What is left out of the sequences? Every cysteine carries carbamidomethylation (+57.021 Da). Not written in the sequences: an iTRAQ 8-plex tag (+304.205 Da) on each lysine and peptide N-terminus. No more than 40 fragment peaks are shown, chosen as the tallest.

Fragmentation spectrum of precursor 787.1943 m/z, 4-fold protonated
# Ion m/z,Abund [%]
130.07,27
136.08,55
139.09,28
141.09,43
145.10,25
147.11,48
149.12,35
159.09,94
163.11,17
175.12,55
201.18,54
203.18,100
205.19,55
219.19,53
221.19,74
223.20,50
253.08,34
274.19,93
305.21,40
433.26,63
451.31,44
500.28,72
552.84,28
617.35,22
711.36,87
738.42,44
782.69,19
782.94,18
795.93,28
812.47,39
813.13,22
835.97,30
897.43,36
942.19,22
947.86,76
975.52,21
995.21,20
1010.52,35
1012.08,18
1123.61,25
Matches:
* QYDWLIKDLEEATKPEVR | very strong, 99%
Chemical formula: C122[13C]21H229N34[15N]3O41 | Theoretical neutral mass: 3144.7587 Da | Error: -3.4 ppm | Matched intensity: 49% | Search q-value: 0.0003 | Observed mass: 3144.748 Da | Order not fixed by the main ion series: Y2-D3, L9-E10, A12-K14, P15-E16
Assignments: 175.12: y1, 274.19: y2, 500.28: y4, 552.84: y7++, 617.35: y8++, 738.42: y10++, 795.93: y11++, 1012.08: y12++, 812.47: y15+++, 433.26: b1, 711.36: b3, 897.43: b4, 1010.52: b5, 1123.61: b6, 835.97: b8++, 782.69: parent-H2O++++, 782.94: parent-NH3++++, 136.08: imm Y, 159.09: imm W

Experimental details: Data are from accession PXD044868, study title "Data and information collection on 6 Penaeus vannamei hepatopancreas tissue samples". The sample analysed here came from Penaeus vannamei. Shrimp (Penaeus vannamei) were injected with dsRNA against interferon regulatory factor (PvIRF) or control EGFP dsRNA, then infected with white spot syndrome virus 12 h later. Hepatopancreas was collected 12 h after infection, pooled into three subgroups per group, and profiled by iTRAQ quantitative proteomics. Conditions of this sample: material: hepatopancreas; treatment: white spot syndrome virus infection; time: 12 h post infection. The digesting enzyme was trypsin. Note that the instrument was Q Exactive HF.